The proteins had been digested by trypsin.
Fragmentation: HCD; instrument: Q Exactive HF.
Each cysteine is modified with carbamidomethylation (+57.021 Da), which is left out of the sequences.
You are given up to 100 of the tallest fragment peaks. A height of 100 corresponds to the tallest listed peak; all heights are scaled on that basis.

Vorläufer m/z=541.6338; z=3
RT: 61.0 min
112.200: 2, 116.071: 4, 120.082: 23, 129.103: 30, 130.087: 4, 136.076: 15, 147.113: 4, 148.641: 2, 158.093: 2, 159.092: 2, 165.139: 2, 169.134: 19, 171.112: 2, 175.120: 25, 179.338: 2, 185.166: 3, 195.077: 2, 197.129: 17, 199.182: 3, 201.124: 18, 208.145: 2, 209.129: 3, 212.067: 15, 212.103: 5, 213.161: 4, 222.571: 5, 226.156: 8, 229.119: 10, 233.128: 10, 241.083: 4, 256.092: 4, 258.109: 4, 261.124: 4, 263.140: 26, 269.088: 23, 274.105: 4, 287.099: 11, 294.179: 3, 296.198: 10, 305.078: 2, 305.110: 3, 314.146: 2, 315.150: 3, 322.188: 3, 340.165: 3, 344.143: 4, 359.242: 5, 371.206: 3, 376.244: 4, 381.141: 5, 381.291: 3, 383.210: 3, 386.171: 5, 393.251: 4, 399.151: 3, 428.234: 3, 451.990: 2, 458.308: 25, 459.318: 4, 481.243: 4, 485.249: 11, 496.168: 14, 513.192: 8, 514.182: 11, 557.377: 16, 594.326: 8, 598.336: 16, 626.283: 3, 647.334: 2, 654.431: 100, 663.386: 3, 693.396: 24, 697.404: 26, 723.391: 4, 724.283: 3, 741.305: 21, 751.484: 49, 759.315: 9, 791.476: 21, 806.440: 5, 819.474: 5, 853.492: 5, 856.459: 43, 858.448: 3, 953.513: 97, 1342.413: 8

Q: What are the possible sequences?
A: QEGTDLDLPPVVLAR
How sure: secure, 99%
Runners-up: none

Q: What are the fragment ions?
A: {"158.09": "y1-NH3", "175.12": "y1", "241.08": "b2-NH3", "256.09": "int. GTD-H2O", "258.11": "b2", "274.11": "int. GTD", "294.18": "int. PPV", "296.20": "int. PVV", "344.14": "int. DLD", "359.24": "y3", "376.24": "y7++", "393.25": "int. PPVV", "399.15": "b4-NH3", "458.31": "y4", "513.19": "b5-H2O", "514.18": "b5-NH3", "557.38": "y5", "626.28": "b6-H2O", "654.43": "y6", "741.31": "b7-H2O", "751.48": "y7", "759.32": "b7"}

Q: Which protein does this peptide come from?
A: Peptidase M20 dimerisation domain-containing protein (SMACR_06937, A0A8S8ZS56), residues 125 to 139.

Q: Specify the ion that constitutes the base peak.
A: The peak at m/z 654.431 is assigned to y6, which represents the last 6 residues (PVVLAR), charge 1+.